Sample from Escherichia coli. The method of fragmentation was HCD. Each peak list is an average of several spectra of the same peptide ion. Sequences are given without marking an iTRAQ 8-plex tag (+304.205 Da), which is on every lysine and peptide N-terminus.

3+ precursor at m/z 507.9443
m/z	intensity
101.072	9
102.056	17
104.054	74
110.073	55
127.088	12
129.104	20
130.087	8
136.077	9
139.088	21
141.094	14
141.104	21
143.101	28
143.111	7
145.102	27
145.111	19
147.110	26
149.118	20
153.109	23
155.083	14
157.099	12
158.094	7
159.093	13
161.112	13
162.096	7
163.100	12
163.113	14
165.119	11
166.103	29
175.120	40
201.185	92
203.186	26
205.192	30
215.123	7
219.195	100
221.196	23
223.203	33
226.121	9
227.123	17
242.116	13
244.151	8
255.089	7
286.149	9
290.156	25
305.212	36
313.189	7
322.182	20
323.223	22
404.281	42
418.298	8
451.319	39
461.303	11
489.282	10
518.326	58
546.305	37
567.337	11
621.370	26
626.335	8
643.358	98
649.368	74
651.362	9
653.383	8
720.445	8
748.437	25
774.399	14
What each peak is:
y_1 175.12
y_4 489.28
y_5 546.31
y_6 643.36
y_6 2+ 322.18
y_7 774.40
b_1 404.28
b_2 461.30
b_3 518.33
b_4 649.37
b_5 748.44
y_1-NH3 158.09
y_2-NH3 286.15
y_6-NH3 626.34
a_4 621.37
a_5 720.45
internal PGS 242.12
Imm-Q 101.07
Imm-M 104.05
tag ion 305.21
Peptide candidates:
* VGGMVMPGSVQR (confidence 0.99)
Formula: C57[13C]7H112N19[15N]O18S2; Calculated mass: 1520.8110 Da; Share of listed intensity explained: 40%; Protein: Cytochrome c-type biogenesis protein CcmE (ccmE, P69490); Residues whose order the peaks leave open: S9-Q11